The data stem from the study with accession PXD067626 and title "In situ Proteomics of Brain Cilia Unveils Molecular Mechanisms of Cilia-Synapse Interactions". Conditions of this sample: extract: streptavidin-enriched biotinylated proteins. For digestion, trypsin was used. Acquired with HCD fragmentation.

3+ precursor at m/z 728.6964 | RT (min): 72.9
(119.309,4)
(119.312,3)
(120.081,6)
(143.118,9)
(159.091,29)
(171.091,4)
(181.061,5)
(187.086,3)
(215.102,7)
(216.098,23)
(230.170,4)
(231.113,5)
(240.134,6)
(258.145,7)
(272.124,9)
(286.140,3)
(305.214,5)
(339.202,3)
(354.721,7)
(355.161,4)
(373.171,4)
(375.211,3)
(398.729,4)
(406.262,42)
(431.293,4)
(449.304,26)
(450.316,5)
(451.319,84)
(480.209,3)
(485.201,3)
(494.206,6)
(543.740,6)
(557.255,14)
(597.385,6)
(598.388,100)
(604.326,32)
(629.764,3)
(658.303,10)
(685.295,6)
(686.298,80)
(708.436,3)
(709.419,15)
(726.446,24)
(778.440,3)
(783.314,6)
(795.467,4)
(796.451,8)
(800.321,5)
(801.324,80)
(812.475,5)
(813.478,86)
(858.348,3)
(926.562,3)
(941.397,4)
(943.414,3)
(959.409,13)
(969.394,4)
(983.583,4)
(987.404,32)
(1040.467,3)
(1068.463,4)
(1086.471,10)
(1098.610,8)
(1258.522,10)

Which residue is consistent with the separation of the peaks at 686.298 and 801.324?
A difference of 115.026 is observed; it matches aspartate (D), residue mass 115.027.

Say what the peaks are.
y1 +K(tmtpro) at 451.319, y2 +F at 598.388, y3 +Q at 726.446, y4 +S at 813.478, y5 +I at 926.562, y6 +G at 983.583, y7 +D at 1098.610, b1 +(tmtpro)-T at 406.262, b2 +C(triox) at 557.255, b3 +E at 686.298, b4 +D at 801.324, b5 +W at 987.404, b6 +V at 1086.471, b8 +DG at 1258.522, y3-H2O at 708.436, y3-NH3 at 709.419, y4-H2O at 795.467, y4-NH3 at 796.451, y4-NH3 2+ at 398.729, b4-H2O at 783.314, b5-H2O at 969.394, b6-H2O at 1068.463, a3 at 658.303, a5 at 959.409, internal VD at 215.102, internal SQ at 216.098, internal GIS-H2O at 240.134, internal GIS at 258.145, internal VDG at 272.124, internal DGI at 286.140, internal DGIS at 373.171, Imm-F at 120.081, Imm-W at 159.091, intact tag at 305.214

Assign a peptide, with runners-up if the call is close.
{"(tmtpro)-TC(triox)EDWVDGISQFK(tmtpro)": "probable"}

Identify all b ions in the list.
b1, b2, b3, b4, b5, b6 and b8.

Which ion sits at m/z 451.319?
m/z 451.319 is due to y1, that is, the last residue (K), charge 1+.

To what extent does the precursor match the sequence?
-1.3 ppm, based on a calculated m/z of 728.6973.